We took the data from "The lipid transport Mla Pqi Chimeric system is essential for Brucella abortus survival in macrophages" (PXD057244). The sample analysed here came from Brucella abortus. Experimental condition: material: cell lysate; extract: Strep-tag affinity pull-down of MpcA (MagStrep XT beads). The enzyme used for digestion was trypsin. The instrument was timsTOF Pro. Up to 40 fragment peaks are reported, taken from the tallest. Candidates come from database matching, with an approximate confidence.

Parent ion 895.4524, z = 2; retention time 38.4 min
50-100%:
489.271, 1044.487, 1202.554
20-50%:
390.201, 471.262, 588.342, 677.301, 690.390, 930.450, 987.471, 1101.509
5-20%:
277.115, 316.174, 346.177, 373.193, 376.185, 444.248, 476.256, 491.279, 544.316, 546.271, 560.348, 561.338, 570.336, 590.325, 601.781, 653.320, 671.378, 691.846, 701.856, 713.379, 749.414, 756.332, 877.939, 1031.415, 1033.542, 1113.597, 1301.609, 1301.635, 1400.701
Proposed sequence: EFIVVTGGGPGVMEAGNR
Probability correct: 99%
Modifications: none
Molecular formula: C77H124N22O25S
Calculated monoisotopic mass: 1788.8829 Da
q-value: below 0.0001
Taxon: Brucella abortus
Precursor neutral mass: 1788.890 Da
Residues whose order the peaks leave open: E1-F2, P10-V12, E14-A15, G16-R18
Peak labels: 489.271 = b4, 1202.554 = y13, 1044.487 = y11, 1101.509 = y12, 588.342 = b5, 930.450 = y9, 987.471 = y10, 390.201 = b3, 471.262 = b4-H2O, 677.301 = y6, 277.115 = b2, 546.271 = y5, 1301.635 = y14, 671.378 = b6-H2O, 1400.701 = y15, 560.348 = a5, 570.336 = b5-H2O, 1113.597 = b12, 601.781 = y13 2+, 691.846 = y15-H2O 2+, 346.177 = y3